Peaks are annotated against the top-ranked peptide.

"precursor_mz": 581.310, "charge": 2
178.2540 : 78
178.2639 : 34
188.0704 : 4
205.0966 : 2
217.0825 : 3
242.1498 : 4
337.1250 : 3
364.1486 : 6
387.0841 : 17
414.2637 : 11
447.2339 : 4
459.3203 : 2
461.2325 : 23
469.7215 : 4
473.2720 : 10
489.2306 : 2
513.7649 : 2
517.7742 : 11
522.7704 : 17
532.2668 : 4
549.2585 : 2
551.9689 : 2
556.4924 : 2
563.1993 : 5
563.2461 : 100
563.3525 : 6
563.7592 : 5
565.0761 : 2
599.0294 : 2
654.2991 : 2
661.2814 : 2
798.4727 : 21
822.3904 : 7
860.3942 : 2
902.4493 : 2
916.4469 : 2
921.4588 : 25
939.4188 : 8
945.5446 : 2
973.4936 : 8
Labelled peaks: y8 (798.47); y9 (945.54); y9++ (473.27); b2 (217.08); b3 (364.15); b6 (661.28); b8 (902.45); b9 (973.49); b10++ (522.77); y3-H2O (242.15); b10-H2O++ (513.76)
First choice: SEFPAEKLAAV, probability 99%
Modified residues: none | Share of listed intensity explained: 17% | Backbone bonds with an ion: 6 of 10 | Species: Homo sapiens | Observed mass: 1160.605 Da | Stretches of unproven order: S1-E2, P4-E6, K7-L8

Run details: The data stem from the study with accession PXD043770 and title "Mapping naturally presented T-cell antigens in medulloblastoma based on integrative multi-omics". Species: Homo sapiens. Sample conditions: material: brain tumor tissue; clinical group: medulloblastoma; extract: HLA class I immunoprecipitation (W6/32). Peptides analyzed as is, no protease digest. Instrument: Orbitrap Fusion Lumos, CID.